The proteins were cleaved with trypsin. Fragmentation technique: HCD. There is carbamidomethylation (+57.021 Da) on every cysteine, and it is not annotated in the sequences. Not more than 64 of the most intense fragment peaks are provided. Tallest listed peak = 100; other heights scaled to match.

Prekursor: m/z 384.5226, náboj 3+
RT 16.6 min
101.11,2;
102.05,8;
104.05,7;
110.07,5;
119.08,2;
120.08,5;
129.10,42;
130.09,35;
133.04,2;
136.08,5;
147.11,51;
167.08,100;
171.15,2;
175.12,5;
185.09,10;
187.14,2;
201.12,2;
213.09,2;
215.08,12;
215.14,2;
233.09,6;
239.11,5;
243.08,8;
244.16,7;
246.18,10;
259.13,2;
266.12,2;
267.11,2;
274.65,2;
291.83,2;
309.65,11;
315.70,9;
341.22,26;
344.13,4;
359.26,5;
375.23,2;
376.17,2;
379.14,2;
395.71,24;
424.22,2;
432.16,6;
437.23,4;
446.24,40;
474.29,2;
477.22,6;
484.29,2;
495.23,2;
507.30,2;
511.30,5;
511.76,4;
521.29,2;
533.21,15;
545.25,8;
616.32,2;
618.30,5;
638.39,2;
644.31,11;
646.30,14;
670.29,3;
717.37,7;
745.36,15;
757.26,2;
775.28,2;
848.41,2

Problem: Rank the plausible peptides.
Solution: EMTCRDIVK
P(correct): 0.99

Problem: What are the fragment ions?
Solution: Imm-K 101.11; a1 102.05; Imm-M 104.05; y1-H2O 129.10; y1-NH3 130.09; Imm-C(cam) 133.04; y1 147.11; a2 233.09; b2-H2O 243.08; y2 246.18; y5 2+ 315.70; b3-H2O 344.13; y3 359.26; y6 2+ 395.71; internal-CRD 432.16; y7-H2O 2+ 437.23; y7 2+ 446.24; y4 474.29; y8 2+ 511.76; internal-TCRD 533.21; internal-CRDI 545.25; b6-H2O 775.28

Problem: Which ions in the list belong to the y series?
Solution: y1, y2, y3, y4, y5, y6, y7 and y8.

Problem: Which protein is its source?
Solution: Proteasome subunit alpha type-3 (PSMA3, P25788), residues 184 to 192.

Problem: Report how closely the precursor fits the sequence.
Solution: The calculated m/z is 384.5231, so the error is -1.3 ppm.

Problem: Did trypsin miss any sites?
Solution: missed=1; after R5.